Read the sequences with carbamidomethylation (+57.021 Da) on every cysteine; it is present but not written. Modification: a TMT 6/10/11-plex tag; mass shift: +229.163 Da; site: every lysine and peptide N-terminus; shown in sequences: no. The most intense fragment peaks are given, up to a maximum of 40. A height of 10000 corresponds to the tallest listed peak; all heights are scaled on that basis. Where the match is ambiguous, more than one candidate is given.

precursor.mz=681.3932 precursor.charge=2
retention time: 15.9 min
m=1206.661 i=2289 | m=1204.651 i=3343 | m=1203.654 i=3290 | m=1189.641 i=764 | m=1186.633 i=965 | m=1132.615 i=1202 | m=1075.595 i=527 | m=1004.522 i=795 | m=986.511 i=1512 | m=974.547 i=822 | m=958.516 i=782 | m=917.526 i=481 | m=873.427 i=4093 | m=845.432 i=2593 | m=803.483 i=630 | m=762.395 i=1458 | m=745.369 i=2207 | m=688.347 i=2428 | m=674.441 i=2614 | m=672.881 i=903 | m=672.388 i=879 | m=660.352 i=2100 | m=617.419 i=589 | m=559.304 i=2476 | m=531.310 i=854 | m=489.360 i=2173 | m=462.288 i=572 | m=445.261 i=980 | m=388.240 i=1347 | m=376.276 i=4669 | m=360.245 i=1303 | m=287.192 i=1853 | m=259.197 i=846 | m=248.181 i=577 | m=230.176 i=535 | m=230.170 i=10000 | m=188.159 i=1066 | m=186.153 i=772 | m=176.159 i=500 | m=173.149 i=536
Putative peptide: GTGNEGQLK, probability 0.99
Monoisotopic mass: 1360.7716 Da
Matched intensity: 73%
Cleavages seen: 8 of 8
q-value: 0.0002
Protein match: Beta-glucuronidase (Gusb, P06760)
Organism: Rattus norvegicus
Assignments: [(230.170, "whole tag"), (259.197, "a1+"), (287.192, "b1+"), (360.245, "a2+"), (376.276, "y1+"), (388.240, "b2+"), (445.261, "b3+"), (489.360, "y2+"), (531.310, "a4+"), (559.304, "b4+"), (617.419, "y3+"), (660.352, "a5+"), (672.388, "p-H2O++"), (672.881, "p-NH3++"), (674.441, "y4+"), (688.347, "b5+"), (745.369, "b6+"), (803.483, "y5+"), (845.432, "a7+"), (873.427, "b7+"), (917.526, "y6+"), (958.516, "a8+"), (974.547, "y7+"), (986.511, "b8+"), (1075.595, "y8+")]

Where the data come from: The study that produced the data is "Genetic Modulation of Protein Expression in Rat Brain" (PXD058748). The sample originates from Rattus norvegicus. Experimental condition: material: whole brain. Enzyme: trypsin. Fragment spectra were generated by HCD and measured on Orbitrap Fusion.